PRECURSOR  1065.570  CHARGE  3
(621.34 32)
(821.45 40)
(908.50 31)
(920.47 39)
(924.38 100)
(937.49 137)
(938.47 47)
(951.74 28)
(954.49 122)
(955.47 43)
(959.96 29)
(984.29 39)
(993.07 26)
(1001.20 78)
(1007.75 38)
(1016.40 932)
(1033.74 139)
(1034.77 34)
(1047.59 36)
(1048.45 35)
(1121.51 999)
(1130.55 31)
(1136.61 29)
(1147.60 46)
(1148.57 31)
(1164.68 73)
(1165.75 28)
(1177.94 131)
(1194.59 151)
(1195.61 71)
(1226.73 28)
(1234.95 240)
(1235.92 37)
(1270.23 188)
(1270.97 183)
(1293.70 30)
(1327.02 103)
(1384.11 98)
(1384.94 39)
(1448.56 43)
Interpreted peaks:
621.34 y5
821.45 y7
924.38 y16++
937.49 b9-NH3
938.47 b9-NH3 M+1
954.49 b9
955.47 b9 M+1
1001.20 b19++
1016.40 y18++
1121.51 y20++
1136.61 a11
1147.60 b11-NH3
1148.57 b11-NH3 M+1
1164.68 b11
1165.75 b11 M+1
1177.94 y21++
1194.59 y10
1195.61 y10 M+1
1234.95 y22++
1270.23 y23++
1293.70 y11
1327.02 y24++
1384.11 y25++
Ranking:
* SNVQNLANLPIPSPHYGVVPLYSLGNFQR [probable, 90%]
Elemental formula: C146H224N40O41
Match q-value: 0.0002
Protein's organism: Acidithiobacillus caldus
Observed mass: 3193.688 Da
Stretches of unproven order: S1-Q4, P10-I11, P12-S13, P14-V18, P20-Y22, S23-L24, G25-R29

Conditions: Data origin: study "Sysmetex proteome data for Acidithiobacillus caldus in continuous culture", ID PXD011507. The sample under study is from Acidithiobacillus caldus. Recorded for this sample: strain: DSM 8584; genome: GCF_000175575.2; setting: axenic continuous culture, 38 °C; medium: Mackintosh basal salt medium with 5 mM potassium tetrathionate, pH 2.0. Peptides were generated by digestion with trypsin. Instrument and fragmentation method: LTQ Orbitrap Elite, CID. Fragment tolerance: 0.5 m/z.